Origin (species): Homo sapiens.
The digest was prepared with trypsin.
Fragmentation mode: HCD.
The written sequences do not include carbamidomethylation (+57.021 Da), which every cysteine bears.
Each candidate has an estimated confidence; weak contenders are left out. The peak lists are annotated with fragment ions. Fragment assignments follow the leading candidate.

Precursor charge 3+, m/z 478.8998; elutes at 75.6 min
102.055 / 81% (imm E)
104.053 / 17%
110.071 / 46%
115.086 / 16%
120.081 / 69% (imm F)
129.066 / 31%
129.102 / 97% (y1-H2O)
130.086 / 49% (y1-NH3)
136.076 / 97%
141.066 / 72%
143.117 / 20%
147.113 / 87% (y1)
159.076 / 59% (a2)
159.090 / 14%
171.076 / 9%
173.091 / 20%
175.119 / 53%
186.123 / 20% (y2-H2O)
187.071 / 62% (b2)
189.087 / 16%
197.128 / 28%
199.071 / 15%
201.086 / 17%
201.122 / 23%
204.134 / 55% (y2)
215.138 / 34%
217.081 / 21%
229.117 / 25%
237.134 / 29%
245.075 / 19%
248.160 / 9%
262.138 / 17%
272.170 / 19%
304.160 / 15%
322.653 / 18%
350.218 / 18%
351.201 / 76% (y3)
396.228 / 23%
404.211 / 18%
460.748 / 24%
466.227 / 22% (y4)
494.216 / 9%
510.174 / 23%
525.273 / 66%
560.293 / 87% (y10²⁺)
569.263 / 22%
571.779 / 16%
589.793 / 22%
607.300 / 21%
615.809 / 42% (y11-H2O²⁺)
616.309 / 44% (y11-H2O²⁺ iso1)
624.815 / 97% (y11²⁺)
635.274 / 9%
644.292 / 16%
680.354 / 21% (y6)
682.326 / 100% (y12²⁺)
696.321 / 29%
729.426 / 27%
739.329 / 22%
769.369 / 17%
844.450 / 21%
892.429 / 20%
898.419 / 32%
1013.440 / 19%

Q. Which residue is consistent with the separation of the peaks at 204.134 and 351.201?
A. Gap of 147.067 observed, consistent with residue mass 147.068 for phenylalanine (F).

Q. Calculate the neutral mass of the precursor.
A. Subtract 1.00728 from the m/z and multiply the result by 3: 1433.678 Da.

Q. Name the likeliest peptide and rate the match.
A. ADEARPN(deam)TIDFGK - 0.99

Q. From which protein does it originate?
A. Receptor-type tyrosine-protein phosphatase F (PTPRF, P10586), residues 860 to 872.

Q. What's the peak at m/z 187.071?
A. Peak m/z 187.071 -> b2: the first 2 residues (AD), charge 1+.